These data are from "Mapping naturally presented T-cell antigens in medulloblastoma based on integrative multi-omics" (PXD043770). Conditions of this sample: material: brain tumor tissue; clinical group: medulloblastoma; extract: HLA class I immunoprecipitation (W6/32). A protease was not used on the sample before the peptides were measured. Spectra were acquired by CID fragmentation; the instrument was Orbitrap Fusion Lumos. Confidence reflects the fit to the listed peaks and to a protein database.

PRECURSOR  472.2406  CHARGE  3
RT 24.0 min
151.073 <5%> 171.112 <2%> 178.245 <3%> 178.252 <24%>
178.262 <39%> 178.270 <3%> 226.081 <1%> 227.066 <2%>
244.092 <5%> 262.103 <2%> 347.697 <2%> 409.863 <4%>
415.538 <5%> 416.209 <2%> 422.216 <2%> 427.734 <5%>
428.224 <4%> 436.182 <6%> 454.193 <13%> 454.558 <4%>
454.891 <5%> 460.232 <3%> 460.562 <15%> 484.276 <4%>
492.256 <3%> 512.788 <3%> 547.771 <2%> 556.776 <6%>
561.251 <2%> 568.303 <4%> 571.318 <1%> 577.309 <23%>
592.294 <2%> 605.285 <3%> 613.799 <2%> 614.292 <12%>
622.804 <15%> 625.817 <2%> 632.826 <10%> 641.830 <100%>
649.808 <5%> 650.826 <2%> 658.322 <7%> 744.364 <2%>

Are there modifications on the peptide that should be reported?
No.

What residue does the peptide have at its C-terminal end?
Asparagine, symbol N.

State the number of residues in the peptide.
The peptide is 12 residues long.

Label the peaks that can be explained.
[(262.10, "y2"), (561.25, "y5"), (622.80, "y10++"), (415.54, "y10+++"), (658.32, "y11++"), (171.11, "b2"), (427.73, "b7++"), (484.28, "b8++"), (512.79, "b9++"), (577.31, "b10++"), (641.83, "b11++"), (244.09, "y2-H2O"), (613.80, "y10-H2O++"), (614.29, "y10-NH3++"), (649.81, "y11-NH3++"), (568.30, "b10-H2O++"), (632.83, "b11-H2O++")]

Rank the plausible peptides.
VAHRFKDLGEEN
Est. probability: 99%